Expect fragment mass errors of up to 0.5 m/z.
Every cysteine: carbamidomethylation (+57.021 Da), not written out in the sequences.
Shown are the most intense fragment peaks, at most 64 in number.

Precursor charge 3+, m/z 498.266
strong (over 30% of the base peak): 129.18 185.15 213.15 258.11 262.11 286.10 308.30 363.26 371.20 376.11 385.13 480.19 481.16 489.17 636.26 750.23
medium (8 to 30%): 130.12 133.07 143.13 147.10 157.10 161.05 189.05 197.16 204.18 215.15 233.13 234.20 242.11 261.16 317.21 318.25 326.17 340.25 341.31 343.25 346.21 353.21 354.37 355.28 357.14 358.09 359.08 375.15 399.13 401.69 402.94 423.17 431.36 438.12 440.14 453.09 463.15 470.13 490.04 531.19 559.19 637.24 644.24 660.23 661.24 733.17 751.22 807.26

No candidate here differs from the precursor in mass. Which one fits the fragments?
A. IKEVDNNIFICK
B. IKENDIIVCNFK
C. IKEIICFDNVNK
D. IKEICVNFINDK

The peptide is IKEICVNFINDK (D). Tally of matched b and y ions: 5 for A, 6 for B, 5 for C and 12 for D.

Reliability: almost certain
What each peak is:
147.10 y(1)
242.11 b(2)
262.11 y(2)
359.08 y(3)-NH3
363.26 b(6)-H2O^2
371.20 b(3)
376.11 y(3)
489.17 y(4)
559.19 b(9)^2
636.26 y(5)
637.24 y(5) 13C
644.24 b(5)
750.23 y(6)
751.22 y(6) 13C